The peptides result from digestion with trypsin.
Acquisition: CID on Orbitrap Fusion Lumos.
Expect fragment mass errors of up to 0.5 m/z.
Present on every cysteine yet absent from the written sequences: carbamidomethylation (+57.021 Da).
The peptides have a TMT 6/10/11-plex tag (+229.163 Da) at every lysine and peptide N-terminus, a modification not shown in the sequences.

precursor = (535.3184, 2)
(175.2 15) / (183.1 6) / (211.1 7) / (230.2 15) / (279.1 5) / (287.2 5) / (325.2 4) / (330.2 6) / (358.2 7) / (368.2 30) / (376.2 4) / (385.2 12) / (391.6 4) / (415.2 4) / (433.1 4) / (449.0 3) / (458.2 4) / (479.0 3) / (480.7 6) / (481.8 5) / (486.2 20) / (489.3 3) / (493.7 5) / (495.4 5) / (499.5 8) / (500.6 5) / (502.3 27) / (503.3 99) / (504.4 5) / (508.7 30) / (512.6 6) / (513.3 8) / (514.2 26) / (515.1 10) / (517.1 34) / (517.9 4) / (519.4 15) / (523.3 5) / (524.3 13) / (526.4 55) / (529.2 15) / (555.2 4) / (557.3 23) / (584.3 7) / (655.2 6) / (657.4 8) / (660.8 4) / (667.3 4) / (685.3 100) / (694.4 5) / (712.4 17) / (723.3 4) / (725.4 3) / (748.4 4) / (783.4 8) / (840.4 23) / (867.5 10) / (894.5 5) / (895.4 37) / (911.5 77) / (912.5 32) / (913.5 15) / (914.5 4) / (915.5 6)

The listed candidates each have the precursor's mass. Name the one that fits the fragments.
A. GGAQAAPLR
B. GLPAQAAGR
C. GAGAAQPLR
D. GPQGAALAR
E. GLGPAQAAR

C.

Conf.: 99%
Identified fragments:
b6	685.3
precursor-18^2	526.4
b8	895.4
y3-17	368.2
b5	557.3
b4	486.2
y7	712.4
y1	175.2
y3	385.2
a8	867.5
a6	657.4
y8	783.4
y4	513.3
b2	358.2
y5	584.3
a2	330.2
b1	287.2
y7-18	694.4
b3	415.2
b6-18	667.3